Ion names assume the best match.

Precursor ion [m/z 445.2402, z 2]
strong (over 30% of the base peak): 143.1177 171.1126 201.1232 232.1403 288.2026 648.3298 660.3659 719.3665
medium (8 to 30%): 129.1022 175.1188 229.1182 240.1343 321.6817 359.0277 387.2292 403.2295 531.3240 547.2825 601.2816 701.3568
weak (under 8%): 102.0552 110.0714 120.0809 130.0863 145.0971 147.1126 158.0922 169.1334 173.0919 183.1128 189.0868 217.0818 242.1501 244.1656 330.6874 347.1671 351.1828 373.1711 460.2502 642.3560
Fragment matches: y1 (175.1188); y2 (232.1403); y3 (347.1671); y4 (460.2502); y5 (547.2825); y6 (648.3298); y7 (719.3665); b2 (171.1126); b3 (242.1501); y1-NH3 (158.0922); y7-H2O (701.3568); y7-H2O²⁺ (351.1828); a2 (143.1177); int. AT-CO (145.0971); int. AT (173.0919); int. SL-H2O (183.1128); int. TS (189.0868); int. SL (201.1232); int. LD (229.1182); int. SLDG (373.1711)
Leading candidate: AVATSLDGR (secure, 99%)
Mods: none
Formula: C36H64N12O14
Monoisotopic mass: 888.4665 Da
Error: -0.7 ppm
Observed mass: 888.466 Da

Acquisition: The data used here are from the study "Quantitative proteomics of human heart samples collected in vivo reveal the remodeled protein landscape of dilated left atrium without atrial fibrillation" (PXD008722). In terms of species, the sample is from Homo sapiens. Sample details: material: right atrium biopsy; clinical group: mitral valve regurgitation; fraction: 6. The proteins underwent trypsin digestion. Acquisition: HCD on Q Exactive.